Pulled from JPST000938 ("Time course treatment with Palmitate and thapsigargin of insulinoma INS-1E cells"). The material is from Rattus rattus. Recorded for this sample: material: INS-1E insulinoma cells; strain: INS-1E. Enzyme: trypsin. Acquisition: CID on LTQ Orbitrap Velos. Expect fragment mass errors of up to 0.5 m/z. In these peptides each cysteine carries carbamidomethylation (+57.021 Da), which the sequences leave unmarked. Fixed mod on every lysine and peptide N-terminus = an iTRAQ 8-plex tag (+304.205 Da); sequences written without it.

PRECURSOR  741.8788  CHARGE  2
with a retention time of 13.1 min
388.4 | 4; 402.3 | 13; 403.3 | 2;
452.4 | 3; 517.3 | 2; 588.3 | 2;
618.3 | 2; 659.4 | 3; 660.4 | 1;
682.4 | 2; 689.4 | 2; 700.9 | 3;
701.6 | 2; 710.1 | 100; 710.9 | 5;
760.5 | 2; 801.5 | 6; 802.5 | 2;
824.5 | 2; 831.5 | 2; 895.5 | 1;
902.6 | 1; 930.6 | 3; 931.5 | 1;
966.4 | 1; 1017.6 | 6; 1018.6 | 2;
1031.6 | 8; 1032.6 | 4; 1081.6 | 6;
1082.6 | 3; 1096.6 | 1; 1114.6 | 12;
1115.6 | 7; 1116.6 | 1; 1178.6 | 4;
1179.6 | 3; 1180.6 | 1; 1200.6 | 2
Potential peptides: {"M[Oxidation]TEAAAADVQR": "99%"}
Molecular formula: C53[13C]7H103N18[15N]O22S | Precursor error: -1.4 ppm | Bond coverage: 6 of 10 | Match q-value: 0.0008 | Protein: Cytosolic non-specific dipeptidase (Cndp2, Q6Q0N1) | Measured neutral mass: 1481.743 Da
Peak identities:
| m/z | ion |
|---|---|
| 402.3 | y3+ |
| 588.3 | y5+ |
| 659.4 | y6+ |
| 801.5 | y8+ |
| 930.6 | y9+ |
| 1031.6 | y10+ |
| 452.4 | b1+ |
| 682.4 | b3+ |
| 824.5 | b5+ |
| 895.5 | b6+ |
| 1081.6 | b8+ |
| 403.3 | y3+ iso1 |
| 660.4 | y6+ iso1 |
| 802.5 | y8+ iso1 |
| 931.5 | y9+ iso1 |
| 1032.6 | y10+ iso1 |
| 1082.6 | b8+ iso1 |